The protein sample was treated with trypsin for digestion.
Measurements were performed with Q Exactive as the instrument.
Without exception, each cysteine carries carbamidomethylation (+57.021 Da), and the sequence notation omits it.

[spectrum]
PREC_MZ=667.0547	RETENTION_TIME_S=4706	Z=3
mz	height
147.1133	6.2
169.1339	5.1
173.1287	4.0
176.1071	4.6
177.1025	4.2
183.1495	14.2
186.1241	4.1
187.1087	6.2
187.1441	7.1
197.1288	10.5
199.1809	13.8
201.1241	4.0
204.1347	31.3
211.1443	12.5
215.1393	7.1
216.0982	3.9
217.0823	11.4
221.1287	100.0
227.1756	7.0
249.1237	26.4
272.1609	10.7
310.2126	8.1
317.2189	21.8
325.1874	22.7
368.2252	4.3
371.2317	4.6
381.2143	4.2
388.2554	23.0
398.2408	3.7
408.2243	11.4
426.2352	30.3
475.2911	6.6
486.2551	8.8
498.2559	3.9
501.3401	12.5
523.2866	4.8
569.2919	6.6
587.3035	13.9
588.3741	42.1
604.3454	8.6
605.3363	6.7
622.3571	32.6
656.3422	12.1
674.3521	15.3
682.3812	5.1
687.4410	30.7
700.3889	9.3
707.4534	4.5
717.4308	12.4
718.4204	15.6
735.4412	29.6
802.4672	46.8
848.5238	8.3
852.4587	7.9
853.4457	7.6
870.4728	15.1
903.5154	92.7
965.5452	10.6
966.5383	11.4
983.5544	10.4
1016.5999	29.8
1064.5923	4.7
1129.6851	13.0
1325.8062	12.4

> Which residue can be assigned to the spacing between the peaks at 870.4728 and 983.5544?
Delta = 113.0816; match: leucine or isoleucine (L/I) (residue mass 113.0841).

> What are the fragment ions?
y1+: 147.1133
PV-CO internal: 169.1339
SL-CO internal: 173.1287
PL-CO internal: 183.1495
y2-H2O+: 186.1241
y2-NH3+: 187.1087
IT-CO internal: 187.1441
PV internal: 197.1288
LI-CO internal: 199.1809
SL internal: 201.1241
y2+: 204.1347
PL internal: 211.1443
IT internal: 215.1393
NT internal: 216.0982
TD internal: 217.0823
a2+: 221.1287
LI internal: 227.1756
b2+: 249.1237
SLA internal: 272.1609
PVL internal: 310.2126
y3+: 317.2189
PLN internal: 325.1874
y4-NH3+: 371.2317
y4+: 388.2554
PLNT internal: 426.2352
y5+: 501.3401
PLNTP internal: 523.2866
y6+: 588.3741
PLNTPV internal: 622.3571
b6-H2O+: 656.3422
b6+: 674.3521
y7+: 687.4410
y8+: 802.4672
b8-H2O+: 852.4587
b8-NH3+: 853.4457
b8+: 870.4728
y9+: 903.5154
b9-H2O+: 965.5452
b9-NH3+: 966.5383
b9+: 983.5544
y10+: 1016.5999
y11+: 1129.6851
y13+: 1325.8062

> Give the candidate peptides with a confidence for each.
TFPLNTPVLITDVSLAIGK [very strong, 99%]

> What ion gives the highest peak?
The peak at m/z 221.1287 comes from a2+, that is, the first 2 residues (TF), charge 1+, minus CO.

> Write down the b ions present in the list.
b2, b6, b8 and b9.

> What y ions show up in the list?
y1, y2, y3, y4, y5, y6, y7, y8, y9, y10, y11 and y13.

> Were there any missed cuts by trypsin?
No.